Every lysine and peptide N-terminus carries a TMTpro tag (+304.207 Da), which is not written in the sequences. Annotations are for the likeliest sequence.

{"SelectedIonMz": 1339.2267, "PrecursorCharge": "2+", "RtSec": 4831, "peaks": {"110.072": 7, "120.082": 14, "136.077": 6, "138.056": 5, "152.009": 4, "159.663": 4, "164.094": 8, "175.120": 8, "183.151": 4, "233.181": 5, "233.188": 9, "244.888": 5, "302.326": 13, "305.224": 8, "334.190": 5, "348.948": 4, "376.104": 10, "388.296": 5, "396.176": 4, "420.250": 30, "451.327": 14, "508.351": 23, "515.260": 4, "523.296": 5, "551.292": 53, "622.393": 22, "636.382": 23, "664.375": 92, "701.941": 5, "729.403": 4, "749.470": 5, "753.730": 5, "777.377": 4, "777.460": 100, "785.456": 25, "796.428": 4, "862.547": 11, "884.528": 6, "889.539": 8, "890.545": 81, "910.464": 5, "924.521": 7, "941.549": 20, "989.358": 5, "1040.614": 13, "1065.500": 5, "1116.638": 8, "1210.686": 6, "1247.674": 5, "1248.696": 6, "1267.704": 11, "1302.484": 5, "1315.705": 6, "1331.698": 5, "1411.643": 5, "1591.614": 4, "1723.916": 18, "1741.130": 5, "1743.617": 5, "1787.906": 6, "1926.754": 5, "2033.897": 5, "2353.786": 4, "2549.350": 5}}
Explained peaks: b4 777.460 | b3 664.375 | b5 890.545 | b2 551.292 | b1 420.250 | y4 785.456 | y2 508.351 | a3 636.382 | y3 622.393 | y6 941.549 | y14-CH4SO 1723.916 | y1 451.327 | y7 1040.614 | y10-CH4SO 1267.704 | a5 862.547 | b7 1116.638 | y6-NH3 924.521 | y14 1787.906 | imm(Y) 136.077 | y5 884.528 | y9-CH4SO 1210.686 | b8 1247.674 | a4 749.470 | a2 523.296 | y10 1331.698
Proposed peptides:
  DMIILPEMVGSM[Oxidation]VGVYNGK (more likely than not, 70%)
  DMIILPEM[Oxidation]VGSMVGVYNGK (less likely, 25%)
Source protein: Small ribosomal subunit protein uS19 (Rps15, P62843)
Protein positions: 82-100
Species: Mus musculus
Observed mass: 2676.439 Da

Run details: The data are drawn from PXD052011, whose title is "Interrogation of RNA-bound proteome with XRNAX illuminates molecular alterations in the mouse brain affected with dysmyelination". The biological material was derived from Mus musculus. Sample details: material: whole brain. Proteins were proteolysed with trypsin. Acquisition: HCD on Q Exactive HF-X.